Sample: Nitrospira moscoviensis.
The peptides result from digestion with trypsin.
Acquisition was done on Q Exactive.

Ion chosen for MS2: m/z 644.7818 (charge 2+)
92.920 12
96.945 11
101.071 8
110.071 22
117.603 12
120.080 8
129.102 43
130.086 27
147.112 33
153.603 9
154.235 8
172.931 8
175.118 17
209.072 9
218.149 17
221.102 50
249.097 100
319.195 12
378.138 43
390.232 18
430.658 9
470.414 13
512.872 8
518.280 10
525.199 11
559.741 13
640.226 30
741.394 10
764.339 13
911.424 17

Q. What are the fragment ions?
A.
147.112: y1 +K
218.149: y2 +A
319.195: y3 +T
390.232: y4 +A
911.424: y8
249.097: b2 +(-17.03)-QH
378.138: b3 +E
525.199: b4 +F
640.226: b5 +D
129.102: y1-H2O
130.086: y1-NH3
221.102: a2
101.071: immonium Q
110.071: immonium H
120.080: immonium F

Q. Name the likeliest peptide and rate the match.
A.
1) (-17.03)-QHEFDMQATAK: 99%

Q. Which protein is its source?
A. Putative transmembrane signal transduction receptor and sigma-54 dependent response regulator (NITMOv2_0792, A0A0K2G9E2), residues 738 to 748.

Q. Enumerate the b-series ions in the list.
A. b2, b3, b4 and b5.

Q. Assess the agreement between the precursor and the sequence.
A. We calculate m/z 644.7850, so the error is -4.9 ppm.